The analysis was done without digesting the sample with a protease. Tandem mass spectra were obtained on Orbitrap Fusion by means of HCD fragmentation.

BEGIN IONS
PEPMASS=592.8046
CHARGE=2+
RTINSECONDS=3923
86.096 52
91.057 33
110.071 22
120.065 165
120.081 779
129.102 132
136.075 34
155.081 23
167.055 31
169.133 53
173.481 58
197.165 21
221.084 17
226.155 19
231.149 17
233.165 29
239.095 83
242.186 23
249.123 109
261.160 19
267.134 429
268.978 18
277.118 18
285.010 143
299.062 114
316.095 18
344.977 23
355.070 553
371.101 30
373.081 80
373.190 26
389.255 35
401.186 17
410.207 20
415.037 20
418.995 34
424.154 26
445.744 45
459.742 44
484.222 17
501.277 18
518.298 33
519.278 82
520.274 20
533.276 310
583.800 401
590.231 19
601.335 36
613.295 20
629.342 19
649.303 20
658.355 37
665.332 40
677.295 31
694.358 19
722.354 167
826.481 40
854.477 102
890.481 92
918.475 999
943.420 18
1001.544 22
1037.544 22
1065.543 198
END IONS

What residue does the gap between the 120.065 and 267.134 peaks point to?
That is a gap of 147.069, so it matches phenylalanine (F) (residue mass 147.068).

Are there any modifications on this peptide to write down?
Yes, it has oxidation on M5.

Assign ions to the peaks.
immonium L/I at 86.096, y1 at 120.065, immonium F at 120.081, int GP at 155.081, int IF-CO at 233.165, b2 at 242.186, y2-H2O at 249.123, int IF at 261.160, y2 at 267.134, int FE at 277.118, b3 at 389.255, int M(+15.99)GPV at 401.186, b7²⁺ at 410.207, int FEM(+15.99) at 424.154, b8²⁺ at 459.742, b4 at 518.298, y5 at 520.274, b9²⁺ at 533.276, prec-H2O²⁺ at 583.800, b5-CH4SO at 601.335, y6-H2O at 649.303, b6-CH4SO at 658.355, b5 at 665.332, a6 at 694.358, b6 at 722.354, b8-CH4SO at 854.477, a8 at 890.481, b8 at 918.475, y8 at 943.420, b9-CH4SO at 1001.544, a9 at 1037.544, b9 at 1065.543

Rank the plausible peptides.
- KIFEM(+15.99)GPVFT: almost certain

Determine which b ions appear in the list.
b2, b3, b4, b5, b6, b7, b8 and b9.

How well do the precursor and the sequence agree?
The theoretical value, m/z 592.8046, yields a relative error of -0.1 ppm.

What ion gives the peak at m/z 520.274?
What appears at m/z 520.274 is y5, namely the last 5 residues (GPVFT), charge 1+.